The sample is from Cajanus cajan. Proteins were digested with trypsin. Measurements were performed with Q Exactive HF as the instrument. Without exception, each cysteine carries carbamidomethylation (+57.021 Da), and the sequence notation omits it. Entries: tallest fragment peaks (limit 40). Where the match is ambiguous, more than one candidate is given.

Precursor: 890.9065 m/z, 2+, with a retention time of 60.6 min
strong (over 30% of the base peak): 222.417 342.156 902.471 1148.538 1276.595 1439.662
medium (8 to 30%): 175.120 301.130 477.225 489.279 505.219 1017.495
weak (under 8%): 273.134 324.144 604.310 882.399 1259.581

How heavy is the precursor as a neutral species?
1779.798 Da, obtained as 2 × (m/z − 1.00728).

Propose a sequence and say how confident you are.
FGHYQMDGLQDNLSR, near certain

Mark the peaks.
{"342.156": "b3", "1439.662": "y12", "902.471": "y8", "1276.595": "y11", "1148.538": "y10", "1017.495": "y9", "489.279": "y4", "477.225": "a4", "301.130": "internal HY", "505.219": "b4", "175.120": "y1", "1259.581": "y11-NH3", "882.399": "p-NH3 2+", "324.144": "b3-H2O", "604.310": "y5", "273.134": "internal HY-CO"}

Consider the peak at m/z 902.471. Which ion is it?
m/z 902.471 is due to y8, that is, the last 8 residues (GLQDNLSR), charge 1+.

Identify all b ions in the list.
b3 and b4.

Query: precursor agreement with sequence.
The calculated m/z comes out at 890.9072, for an error of -0.8 ppm.